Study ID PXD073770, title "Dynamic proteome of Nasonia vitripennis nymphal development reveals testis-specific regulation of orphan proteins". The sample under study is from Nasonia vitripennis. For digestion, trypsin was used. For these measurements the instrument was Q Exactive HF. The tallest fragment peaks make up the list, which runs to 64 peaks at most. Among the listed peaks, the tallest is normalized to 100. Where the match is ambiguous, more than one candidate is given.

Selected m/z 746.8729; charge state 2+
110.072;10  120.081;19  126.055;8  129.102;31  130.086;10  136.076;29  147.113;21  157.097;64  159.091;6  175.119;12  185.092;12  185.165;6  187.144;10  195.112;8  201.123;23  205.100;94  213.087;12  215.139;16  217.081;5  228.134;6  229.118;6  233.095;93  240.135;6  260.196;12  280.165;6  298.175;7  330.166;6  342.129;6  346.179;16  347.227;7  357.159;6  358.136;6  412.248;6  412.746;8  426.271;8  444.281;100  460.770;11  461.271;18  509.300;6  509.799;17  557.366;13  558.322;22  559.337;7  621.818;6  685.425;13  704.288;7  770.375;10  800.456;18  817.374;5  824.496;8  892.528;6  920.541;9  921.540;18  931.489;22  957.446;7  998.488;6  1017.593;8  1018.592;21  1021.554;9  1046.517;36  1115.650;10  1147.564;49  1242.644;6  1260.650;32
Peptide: TMLTDMDQLPSIK
Estimated probability: 99%
Alternative assignments: -
Mods: none | Calculated monoisotopic mass: 1491.7313 Da | Mass error: -0.0 ppm | Explained intensity: 67% | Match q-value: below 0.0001 | Protein: CRAL-TRIO domain-containing protein (100120907, A0A7M7GDK3) | Observed mass: 1491.731 Da
Annotation: 444.281 = y4; 205.100 = a2; 233.095 = b2; 157.097 = int. PS-CO; 1147.564 = y10; 1046.517 = y9; 1260.650 = y11; 129.102 = y1-H2O; 201.123 = int. SI; 931.489 = y8; 147.113 = y1; 800.456 = y7; 215.139 = int. LT; 346.179 = b3; 685.425 = y6; 557.366 = y5; 185.092 = int. PS; 260.196 = y2; 130.086 = y1-NH3; 187.144 = int. LT-CO; 426.271 = y4-H2O; 347.227 = y3; 298.175 = int. LPS; 280.165 = int. LPS-H2O; 1242.644 = y11-H2O; 330.166 = int. LTD; 621.818 = y11-H2O++; 217.081 = int. TD